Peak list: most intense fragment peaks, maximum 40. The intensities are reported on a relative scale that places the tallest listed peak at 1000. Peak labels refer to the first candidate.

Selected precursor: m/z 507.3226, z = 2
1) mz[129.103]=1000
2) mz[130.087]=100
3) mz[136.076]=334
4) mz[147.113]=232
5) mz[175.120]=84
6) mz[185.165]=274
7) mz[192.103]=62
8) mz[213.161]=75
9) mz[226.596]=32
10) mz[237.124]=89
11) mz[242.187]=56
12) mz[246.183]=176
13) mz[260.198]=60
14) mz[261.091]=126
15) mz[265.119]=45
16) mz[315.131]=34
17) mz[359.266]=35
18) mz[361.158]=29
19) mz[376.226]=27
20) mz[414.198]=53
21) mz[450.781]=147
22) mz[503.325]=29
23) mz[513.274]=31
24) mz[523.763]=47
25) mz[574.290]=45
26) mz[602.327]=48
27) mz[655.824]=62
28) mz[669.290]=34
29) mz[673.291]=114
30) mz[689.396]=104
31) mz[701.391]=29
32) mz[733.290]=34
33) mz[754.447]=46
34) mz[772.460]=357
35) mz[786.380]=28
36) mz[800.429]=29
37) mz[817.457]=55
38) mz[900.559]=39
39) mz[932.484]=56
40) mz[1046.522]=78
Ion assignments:
147.113,y1 +K
260.198,y2 +L
359.266,y3 +V
772.460,y7
900.559,y8 +K
450.781,y8^2+
242.187,b2 +LK
754.447,b7
129.103,y1-H2O
130.087,y1-NH3
315.131,int GQE
414.198,int GQEV
Top candidate: LKGQEVVLK
ID confidence: 0.90
Also possible: LKNLDAIVK (prob. 0.05)
Modifications: none; Molecular formula: C46H84N12O13; Monoisotopic mass: 1012.6281 Da; Explained intensity: 50%; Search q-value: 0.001; Observed mass: 1012.631 Da

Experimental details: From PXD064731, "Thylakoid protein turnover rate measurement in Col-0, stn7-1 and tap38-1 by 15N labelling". Origin (species): Arabidopsis thaliana. Recorded for this sample: strain: Col-0; genotype: wild type; treatment: 15N metabolic labelling. The proteins had been digested by trypsin. Fragment spectra were generated by HCD and measured on Orbitrap Exploris 240.